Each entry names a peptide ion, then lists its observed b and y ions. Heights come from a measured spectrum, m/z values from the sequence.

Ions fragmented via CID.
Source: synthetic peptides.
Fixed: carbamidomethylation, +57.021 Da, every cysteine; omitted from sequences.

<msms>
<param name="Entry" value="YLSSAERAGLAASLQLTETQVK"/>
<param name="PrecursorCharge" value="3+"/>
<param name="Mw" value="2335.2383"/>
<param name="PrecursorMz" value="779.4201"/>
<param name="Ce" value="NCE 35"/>
<ions>
<p mz="759.899" intensity="100" annotation="b15^2+"/>
<p mz="1095.574" intensity="88" annotation="b21^2+"/>
<p mz="931.486" intensity="68" annotation="b18^2+"/>
<p mz="816.441" intensity="66" annotation="b16^2+"/>
<p mz="705.378" intensity="58" annotation="y6"/>
<p mz="946.520" intensity="40" annotation="y8"/>
<p mz="982.010" intensity="35" annotation="b19^2+"/>
<p mz="1046.039" intensity="35" annotation="b20^2+"/>
<p mz="475.287" intensity="31" annotation="y4"/>
<p mz="651.298" intensity="31" annotation="b6"/>
<p mz="729.912" intensity="28" annotation="y14^2+"/>
<p mz="818.462" intensity="28" annotation="y7"/>
<p mz="1030.553" intensity="28" annotation="y20^2+"/>
<p mz="866.965" intensity="26" annotation="b17^2+"/>
<p mz="604.330" intensity="23" annotation="y5"/>
<p mz="765.430" intensity="23" annotation="y15^2+"/>
<p mz="1087.095" intensity="23" annotation="y21^2+"/>
<p mz="695.870" intensity="22" annotation="b14^2+"/>
<p mz="701.401" intensity="20" annotation="y13^2+"/>
<p mz="639.328" intensity="18" annotation="b13^2+"/>
<p mz="1059.604" intensity="18" annotation="y9"/>
<p mz="843.481" intensity="15" annotation="y16^2+"/>
<p mz="908.002" intensity="15" annotation="y17^2+"/>
<p mz="987.037" intensity="15" annotation="y19^2+"/>
<p mz="595.812" intensity="14" annotation="b12^2+"/>
<p mz="609.340" intensity="14" annotation="y11^2+"/>
<p mz="644.859" intensity="14" annotation="y12^2+"/>
<p mz="807.400" intensity="14" annotation="b7"/>
<p mz="878.437" intensity="12" annotation="b8"/>
<p mz="943.521" intensity="12" annotation="y18^2+"/>
<p mz="1048.542" intensity="12" annotation="b10"/>
<p mz="374.240" intensity="11" annotation="y3"/>
<p mz="530.306" intensity="11" annotation="y9^2+"/>
<p mz="560.293" intensity="11" annotation="b11^2+"/>
<p mz="1119.579" intensity="11" annotation="b11"/>
<p mz="573.822" intensity="9" annotation="y10^2+"/>
<p mz="473.764" intensity="8" annotation="y8^2+"/>
<p mz="522.256" intensity="8" annotation="b5"/>
<p mz="524.775" intensity="8" annotation="b10^2+"/>
<p mz="935.458" intensity="8" annotation="b9"/>
<p mz="1217.674" intensity="8" annotation="y11"/>
<p mz="246.181" intensity="6" annotation="y2"/>
<p mz="468.233" intensity="6" annotation="b9^2+"/>
<p mz="1146.636" intensity="6" annotation="y10"/>
<p mz="439.722" intensity="5" annotation="b8^2+"/>
<p mz="1190.616" intensity="5" annotation="b12"/>
<p mz="277.155" intensity="3" annotation="b2"/>
<p mz="353.193" intensity="3" annotation="y6^2+"/>
<p mz="404.203" intensity="3" annotation="b7^2+"/>
<p mz="409.735" intensity="3" annotation="y7^2+"/>
<p mz="451.219" intensity="3" annotation="b4"/>
<p mz="1277.648" intensity="3" annotation="b13"/>
<p mz="1401.795" intensity="3" annotation="y13"/>
<p mz="364.187" intensity="2" annotation="b3"/>
<p mz="1288.711" intensity="2" annotation="y12"/>
<p mz="1390.733" intensity="2" annotation="b14"/>
</ions>
</msms>